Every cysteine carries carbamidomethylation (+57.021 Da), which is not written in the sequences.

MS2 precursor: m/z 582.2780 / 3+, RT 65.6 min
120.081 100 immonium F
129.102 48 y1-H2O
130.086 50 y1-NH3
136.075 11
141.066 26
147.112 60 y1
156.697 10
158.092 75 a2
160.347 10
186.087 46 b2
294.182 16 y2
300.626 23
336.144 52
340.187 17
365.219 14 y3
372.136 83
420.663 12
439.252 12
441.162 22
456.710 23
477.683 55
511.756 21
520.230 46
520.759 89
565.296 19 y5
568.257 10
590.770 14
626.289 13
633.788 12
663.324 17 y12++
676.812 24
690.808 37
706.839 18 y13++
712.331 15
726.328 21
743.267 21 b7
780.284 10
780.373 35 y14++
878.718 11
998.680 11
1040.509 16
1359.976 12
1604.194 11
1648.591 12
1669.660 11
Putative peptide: NAFSGIDPNIIAEAFK + a calcium ion in place of two protons (+37.947 Da) (site open) [90%]
From protein: 11S globulin (BnaC08g43570D, A0A078FAN5); Organism: Brassica napus

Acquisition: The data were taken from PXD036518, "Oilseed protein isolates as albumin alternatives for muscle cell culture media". Sample details: organism: Brassica napus; material: rapeseed protein isolate; extract: alkaline extraction, acid precipitation, soluble at pH 7.2, ultrafiltration 3 kDa. Proteins were proteolysed with trypsin. Instrument and fragmentation method: Orbitrap Exploris 480, HCD.